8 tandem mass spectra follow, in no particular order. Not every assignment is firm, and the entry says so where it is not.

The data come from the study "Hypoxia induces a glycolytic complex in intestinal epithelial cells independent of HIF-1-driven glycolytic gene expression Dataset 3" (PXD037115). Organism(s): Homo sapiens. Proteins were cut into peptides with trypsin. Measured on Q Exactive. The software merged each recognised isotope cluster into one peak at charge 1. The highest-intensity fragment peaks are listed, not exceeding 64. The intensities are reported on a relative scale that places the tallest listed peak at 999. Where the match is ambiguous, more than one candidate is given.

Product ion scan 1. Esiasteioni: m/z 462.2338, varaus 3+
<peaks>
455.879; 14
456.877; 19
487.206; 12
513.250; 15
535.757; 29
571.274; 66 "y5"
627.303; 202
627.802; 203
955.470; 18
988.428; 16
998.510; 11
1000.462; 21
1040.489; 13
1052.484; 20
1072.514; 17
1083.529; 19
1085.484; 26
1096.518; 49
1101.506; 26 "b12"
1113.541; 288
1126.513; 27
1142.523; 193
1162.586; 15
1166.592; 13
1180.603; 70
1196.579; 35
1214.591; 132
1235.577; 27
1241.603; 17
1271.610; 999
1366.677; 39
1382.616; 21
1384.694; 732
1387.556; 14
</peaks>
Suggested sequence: AATGANAEKAESHK (long shot, 25%)

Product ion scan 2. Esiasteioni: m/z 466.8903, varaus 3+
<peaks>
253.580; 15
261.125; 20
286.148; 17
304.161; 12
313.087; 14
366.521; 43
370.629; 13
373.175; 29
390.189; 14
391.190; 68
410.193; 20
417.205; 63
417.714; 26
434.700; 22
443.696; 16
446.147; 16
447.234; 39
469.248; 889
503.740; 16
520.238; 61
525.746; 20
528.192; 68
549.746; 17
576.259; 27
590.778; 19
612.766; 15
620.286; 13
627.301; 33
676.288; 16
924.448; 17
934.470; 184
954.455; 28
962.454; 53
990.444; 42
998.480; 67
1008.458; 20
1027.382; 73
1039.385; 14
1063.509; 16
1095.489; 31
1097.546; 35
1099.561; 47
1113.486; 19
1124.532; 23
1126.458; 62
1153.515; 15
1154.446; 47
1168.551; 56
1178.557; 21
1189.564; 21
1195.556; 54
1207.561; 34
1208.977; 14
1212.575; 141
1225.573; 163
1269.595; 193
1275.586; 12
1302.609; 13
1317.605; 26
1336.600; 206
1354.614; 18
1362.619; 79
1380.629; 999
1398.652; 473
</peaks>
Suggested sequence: unknown

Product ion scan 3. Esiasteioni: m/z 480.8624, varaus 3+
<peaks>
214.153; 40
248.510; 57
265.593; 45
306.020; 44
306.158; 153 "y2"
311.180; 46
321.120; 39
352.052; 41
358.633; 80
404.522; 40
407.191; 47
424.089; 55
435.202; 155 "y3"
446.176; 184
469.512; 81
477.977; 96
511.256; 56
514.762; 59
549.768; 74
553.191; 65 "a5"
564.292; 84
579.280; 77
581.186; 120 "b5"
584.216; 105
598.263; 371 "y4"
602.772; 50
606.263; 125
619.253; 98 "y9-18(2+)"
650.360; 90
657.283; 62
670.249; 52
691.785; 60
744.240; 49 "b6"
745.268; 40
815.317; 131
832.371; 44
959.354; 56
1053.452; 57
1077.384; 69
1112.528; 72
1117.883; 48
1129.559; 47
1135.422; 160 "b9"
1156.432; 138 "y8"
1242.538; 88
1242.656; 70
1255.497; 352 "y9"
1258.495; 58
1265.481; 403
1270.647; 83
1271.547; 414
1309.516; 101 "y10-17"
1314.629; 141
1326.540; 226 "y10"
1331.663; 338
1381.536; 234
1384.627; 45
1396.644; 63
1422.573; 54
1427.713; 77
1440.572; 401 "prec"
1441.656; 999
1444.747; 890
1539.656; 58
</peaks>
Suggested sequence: NAVEEYVYEMR and a calcium ion in place of two protons (+37.947 Da), position not fixed by the fragments (very likely, 90%)
Protein: Heat shock 70 kDa protein 4 (HSPA4, P34932)

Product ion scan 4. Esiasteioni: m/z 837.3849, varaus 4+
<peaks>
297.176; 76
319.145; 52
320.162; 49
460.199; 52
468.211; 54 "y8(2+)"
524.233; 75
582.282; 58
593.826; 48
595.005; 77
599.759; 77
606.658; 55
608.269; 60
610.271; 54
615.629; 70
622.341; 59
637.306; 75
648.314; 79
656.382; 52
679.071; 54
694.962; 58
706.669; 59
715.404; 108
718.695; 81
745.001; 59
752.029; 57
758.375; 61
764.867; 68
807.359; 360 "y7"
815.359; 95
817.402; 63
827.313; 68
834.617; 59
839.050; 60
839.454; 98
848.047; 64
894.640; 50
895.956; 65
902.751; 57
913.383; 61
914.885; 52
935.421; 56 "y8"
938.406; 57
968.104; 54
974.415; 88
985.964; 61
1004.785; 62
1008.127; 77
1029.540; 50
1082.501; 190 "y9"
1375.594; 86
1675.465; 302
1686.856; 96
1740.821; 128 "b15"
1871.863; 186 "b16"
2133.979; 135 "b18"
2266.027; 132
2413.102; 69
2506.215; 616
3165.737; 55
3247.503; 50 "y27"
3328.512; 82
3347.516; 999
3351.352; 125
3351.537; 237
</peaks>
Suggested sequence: VDIVAINDPFIDLNYMVYMFQYDSTHGK with a calcium ion in place of two protons (+37.947 Da) (unlocalised) (toss-up, 40%)

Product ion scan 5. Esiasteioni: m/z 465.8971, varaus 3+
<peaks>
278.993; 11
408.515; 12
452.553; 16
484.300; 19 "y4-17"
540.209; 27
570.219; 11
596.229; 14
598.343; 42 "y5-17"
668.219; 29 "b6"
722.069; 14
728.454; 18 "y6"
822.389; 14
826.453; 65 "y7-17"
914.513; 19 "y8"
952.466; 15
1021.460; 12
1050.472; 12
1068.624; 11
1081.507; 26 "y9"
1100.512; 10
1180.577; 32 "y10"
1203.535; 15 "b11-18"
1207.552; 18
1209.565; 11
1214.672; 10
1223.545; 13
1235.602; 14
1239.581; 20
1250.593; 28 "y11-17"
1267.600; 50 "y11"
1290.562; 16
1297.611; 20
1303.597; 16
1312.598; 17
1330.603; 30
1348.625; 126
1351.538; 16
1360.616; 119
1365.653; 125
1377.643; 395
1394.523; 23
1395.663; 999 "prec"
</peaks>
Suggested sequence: QSVEADINGLRR and a potassium ion in place of a proton (+37.956 Da), position not fixed by the fragments (toss-up, 40%)

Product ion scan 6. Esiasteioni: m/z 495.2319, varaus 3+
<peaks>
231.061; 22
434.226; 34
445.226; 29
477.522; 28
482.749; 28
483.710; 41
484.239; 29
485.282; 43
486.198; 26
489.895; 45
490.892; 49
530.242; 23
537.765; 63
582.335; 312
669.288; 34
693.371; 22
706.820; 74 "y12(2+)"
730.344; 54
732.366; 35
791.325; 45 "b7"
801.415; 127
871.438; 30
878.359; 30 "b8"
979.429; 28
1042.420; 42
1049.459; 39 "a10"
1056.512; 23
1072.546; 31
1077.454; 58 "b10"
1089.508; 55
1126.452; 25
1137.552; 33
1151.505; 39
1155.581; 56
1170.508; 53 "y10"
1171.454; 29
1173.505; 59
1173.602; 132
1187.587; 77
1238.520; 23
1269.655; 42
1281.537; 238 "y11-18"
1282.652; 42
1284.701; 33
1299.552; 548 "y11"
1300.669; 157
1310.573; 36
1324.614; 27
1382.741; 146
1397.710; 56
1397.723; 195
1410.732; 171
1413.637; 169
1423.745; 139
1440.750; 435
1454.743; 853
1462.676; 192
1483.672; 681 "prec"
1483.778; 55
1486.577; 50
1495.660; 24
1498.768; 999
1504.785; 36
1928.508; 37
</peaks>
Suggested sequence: AIEINPDSAQPYK with a potassium ion in place of a proton (+37.956 Da) (unlocalised) (long shot, 35%)

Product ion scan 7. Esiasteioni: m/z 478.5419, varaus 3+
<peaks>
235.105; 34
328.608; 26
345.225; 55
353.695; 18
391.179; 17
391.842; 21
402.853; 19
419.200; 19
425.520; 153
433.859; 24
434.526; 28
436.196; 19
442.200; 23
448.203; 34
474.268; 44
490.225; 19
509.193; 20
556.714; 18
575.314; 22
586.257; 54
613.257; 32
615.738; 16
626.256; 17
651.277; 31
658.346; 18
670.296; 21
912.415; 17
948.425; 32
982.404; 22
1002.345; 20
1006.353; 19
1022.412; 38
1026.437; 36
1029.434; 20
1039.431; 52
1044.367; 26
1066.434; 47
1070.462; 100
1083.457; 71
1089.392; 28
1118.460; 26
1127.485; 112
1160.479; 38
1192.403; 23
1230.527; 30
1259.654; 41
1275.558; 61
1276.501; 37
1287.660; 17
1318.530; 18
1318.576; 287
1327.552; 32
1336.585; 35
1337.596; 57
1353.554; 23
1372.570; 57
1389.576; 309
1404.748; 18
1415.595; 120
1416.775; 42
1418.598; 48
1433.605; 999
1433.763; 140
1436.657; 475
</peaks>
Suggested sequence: no peptide assigned

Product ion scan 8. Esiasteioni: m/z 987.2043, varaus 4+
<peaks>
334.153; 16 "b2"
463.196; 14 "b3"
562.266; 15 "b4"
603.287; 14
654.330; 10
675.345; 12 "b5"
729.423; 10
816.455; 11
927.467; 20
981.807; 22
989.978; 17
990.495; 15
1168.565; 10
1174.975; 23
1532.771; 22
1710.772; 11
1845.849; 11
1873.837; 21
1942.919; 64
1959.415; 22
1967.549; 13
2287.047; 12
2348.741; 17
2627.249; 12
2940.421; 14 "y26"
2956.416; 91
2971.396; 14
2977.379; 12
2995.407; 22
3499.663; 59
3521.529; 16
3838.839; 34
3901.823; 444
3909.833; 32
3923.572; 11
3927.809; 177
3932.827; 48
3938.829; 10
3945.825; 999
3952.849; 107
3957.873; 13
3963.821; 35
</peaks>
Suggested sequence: FWEVISDEHGIDPSGNYVGDSDLQLERISVYYNE (toss-up, 60%)